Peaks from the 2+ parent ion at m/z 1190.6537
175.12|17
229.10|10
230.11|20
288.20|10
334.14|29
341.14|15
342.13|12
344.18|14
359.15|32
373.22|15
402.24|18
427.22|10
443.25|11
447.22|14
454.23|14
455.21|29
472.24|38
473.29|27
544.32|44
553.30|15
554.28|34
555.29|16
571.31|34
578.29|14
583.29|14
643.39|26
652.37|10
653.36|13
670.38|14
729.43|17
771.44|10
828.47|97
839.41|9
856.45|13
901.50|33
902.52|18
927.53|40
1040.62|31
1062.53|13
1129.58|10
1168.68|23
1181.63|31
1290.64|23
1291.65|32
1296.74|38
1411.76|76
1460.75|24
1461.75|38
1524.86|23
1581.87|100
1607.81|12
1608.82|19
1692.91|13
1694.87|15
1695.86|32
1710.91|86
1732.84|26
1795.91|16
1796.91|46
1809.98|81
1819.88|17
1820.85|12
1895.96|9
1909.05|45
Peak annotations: y1 +R 175.12; y2 +I 288.20; y3 +N 402.24; y4 +A 473.29; y5 +A 544.32; y6 +V 643.39; y7 +Q 771.44; y8 +G 828.47; y9 +V 927.53; y10 +L 1040.62; y11 +Q 1168.68; y12 +Q 1296.74; y13 +D 1411.76; y14 +I 1524.86; y15 +G 1581.87; y16 +E 1710.91; y17 +V 1809.98; y18 +V 1909.05; b2 +QT 230.11; b3 +E 359.15; b4 +I 472.24; b5 +V 571.31; b6 +V 670.38; b8 +EG 856.45; y16-H2O 1692.91; b3-H2O 341.14; b3-NH3 342.13; b4-H2O 454.23; b4-NH3 455.21; b5-H2O 553.30; b5-NH3 554.28; b6-H2O 652.37; b6-NH3 653.36; b8-NH3 839.41; precursor-H2O++ 1181.63; internal-TEI 344.18; internal-TEIV 443.25
Assignment: QTEIVVEGIDQQLVGQVAANIR (90%)
Mods: none
Theoretical neutral mass: 2379.2758 Da
Error: +7.2 ppm
Matched intensity: 69%
Bonds covered: 20 of 21
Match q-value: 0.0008
Protein match: Large ribosomal subunit protein uL6 (rplF, A1B042)
Protein positions: 128-149
Taxon: Paracoccus denitrificans
Neutral mass: 2379.293 Da

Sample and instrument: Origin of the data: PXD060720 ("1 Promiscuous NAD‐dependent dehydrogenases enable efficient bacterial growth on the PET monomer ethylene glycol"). Taxon: Paracoccus denitrificans SD1. Cell pellets lysed in detergent with heat and sonication, reduced (TCEP), alkylated (iodoacetamide), SP3 cleanup and tryptic digest, C18 desalting; nanoLC C18 reversed-phase, Orbitrap, data-independent acquisition. Recorded for this sample: material: cells. Digest: trypsin. The fragmentation method was HCD, and the measurements were made on Orbitrap Exploris 480.